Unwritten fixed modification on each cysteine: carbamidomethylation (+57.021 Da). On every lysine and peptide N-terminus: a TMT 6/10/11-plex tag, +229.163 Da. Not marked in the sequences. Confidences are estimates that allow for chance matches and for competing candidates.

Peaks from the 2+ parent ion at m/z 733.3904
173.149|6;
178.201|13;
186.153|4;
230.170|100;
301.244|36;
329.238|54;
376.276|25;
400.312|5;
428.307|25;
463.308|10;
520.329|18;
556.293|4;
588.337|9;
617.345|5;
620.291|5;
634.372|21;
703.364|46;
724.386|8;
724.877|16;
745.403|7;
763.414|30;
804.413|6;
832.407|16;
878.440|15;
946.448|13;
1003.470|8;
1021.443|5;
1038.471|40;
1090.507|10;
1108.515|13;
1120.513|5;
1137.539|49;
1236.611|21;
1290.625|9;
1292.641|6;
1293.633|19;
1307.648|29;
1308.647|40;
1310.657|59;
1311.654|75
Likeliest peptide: VVCDENGSK, probability 0.99
Formula: C55[13C]8H106N14[15N]2O21S
Error: +1.0 ppm
Observed mass: 1464.766 Da
Residues the ladder does not order: none
Peak assignments: 230.170 (tag ion), 301.244 (a1), 329.238 (b1), 376.276 (y1), 400.312 (a2), 428.307 (b2), 463.308 (y2), 520.329 (y3), 588.337 (b3), 617.345 (y4-17), 634.372 (y4), 703.364 (b4), 724.386 (precursor-18^2), 724.877 (precursor-17^2), 745.403 (y5-18), 763.414 (y5), 804.413 (a5), 832.407 (b5), 878.440 (y6), 946.448 (b6), 1003.470 (b7), 1021.443 (y7-17), 1038.471 (y7), 1090.507 (b8), 1120.513 (y8-17), 1137.539 (y8)

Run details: The sample was sourced from Mus musculus. Sample conditions: run type: fraction series; material: liver; genotype: Hlcs floxed; time: 24 h fasted; tmt mix: eGFP-injected control and iCre-injected Hlcs liver knockout; fraction: 14. Enzyme used for proteolysis: trypsin. Spectra were recorded on Orbitrap Fusion Lumos using HCD fragmentation.